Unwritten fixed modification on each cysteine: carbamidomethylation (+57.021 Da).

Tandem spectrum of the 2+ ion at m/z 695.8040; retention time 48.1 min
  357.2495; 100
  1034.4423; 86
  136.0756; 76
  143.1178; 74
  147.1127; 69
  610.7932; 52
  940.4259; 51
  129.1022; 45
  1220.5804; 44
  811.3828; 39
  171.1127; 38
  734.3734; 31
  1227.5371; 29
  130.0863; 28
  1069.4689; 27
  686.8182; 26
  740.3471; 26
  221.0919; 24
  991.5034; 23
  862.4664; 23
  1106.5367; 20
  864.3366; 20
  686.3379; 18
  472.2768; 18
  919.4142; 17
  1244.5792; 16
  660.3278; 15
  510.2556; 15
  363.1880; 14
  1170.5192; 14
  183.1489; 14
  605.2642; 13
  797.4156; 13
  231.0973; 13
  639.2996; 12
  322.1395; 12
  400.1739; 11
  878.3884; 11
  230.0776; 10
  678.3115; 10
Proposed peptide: YGTEEATEFSEK - secure, 99%
Mods: none | Mass error: -0.1 ppm | Intensity explained: 41% | Cleavages seen: 10 of 11 | Neutral mass: 1389.593 Da | Order taken from the database: S10-E11
Peak assignments: 129.1022 -> y1-H2O | 130.0863 -> y1-NH3 | 136.0756 -> Y immonium | 147.1127 -> y1 | 221.0919 -> b2 | 322.1395 -> b3 | 363.1880 -> y3 | 510.2556 -> y4 | 605.2642 -> y11-H2O^2 | 639.2996 -> y5 | 740.3471 -> y6 | 811.3828 -> y7 | 940.4259 -> y8 | 1069.4689 -> y9 | 1170.5192 -> y10 | 1227.5371 -> y11
Looks chimeric with: AVNDEKFDDPIK/2 at m/z 695.85, with 171.1127 -> b2 | 357.2495 -> y3 | 472.2768 -> y4 | 734.3734 -> y6 | 862.4664 -> y7 | 919.4142 -> b8 | 991.5034 -> y8 | 1034.4423 -> b9 | 1106.5367 -> y9 | 1220.5804 -> y10 | 1244.5792 -> b11

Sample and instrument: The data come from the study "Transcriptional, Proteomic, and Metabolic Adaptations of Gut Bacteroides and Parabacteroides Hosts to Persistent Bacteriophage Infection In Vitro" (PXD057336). Cleaved with trypsin. Instrument and fragmentation method: Orbitrap Exploris 480, HCD.